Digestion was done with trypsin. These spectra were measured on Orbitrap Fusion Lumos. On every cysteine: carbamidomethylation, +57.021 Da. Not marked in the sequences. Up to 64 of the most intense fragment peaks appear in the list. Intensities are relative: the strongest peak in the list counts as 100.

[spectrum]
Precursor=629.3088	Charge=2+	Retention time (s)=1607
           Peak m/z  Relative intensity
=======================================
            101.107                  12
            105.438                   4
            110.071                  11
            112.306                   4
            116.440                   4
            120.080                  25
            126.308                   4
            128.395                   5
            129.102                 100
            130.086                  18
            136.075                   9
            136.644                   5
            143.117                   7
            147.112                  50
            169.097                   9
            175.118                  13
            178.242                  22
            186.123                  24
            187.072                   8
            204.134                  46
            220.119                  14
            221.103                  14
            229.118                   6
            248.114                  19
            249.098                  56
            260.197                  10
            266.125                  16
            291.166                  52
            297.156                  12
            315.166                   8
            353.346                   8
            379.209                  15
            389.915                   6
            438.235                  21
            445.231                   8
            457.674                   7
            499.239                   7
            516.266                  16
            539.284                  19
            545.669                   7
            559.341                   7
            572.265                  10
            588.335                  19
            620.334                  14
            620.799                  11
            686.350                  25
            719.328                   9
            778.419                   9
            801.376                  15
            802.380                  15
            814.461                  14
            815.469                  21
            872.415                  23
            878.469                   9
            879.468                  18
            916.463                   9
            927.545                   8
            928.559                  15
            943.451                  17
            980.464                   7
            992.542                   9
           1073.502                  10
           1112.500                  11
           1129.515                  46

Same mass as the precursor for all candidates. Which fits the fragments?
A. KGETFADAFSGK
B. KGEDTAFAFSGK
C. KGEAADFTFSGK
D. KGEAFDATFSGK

Candidate C: KGEAADFTFSGK. Looking at matched b and y ions, we get 8 for A, 8 for B, 14 for C and 11 for D.

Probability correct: 99%
Peak labels:
y1	147.112
y2	204.134
y3	291.166
y4	438.235
y5	539.284
y6	686.350
y7	801.376
y8	872.415
y9	943.451
y11	1129.515
b2	186.123
b3	315.166
b6	572.265
b7	719.328
y1-H2O	129.102
y1-NH3	130.086
b2-NH3	169.097
b3-H2O	297.156
b8-H2O	802.380
a1	101.107
prec-NH3 2+	620.799
internal GE	187.072
imm. F	120.080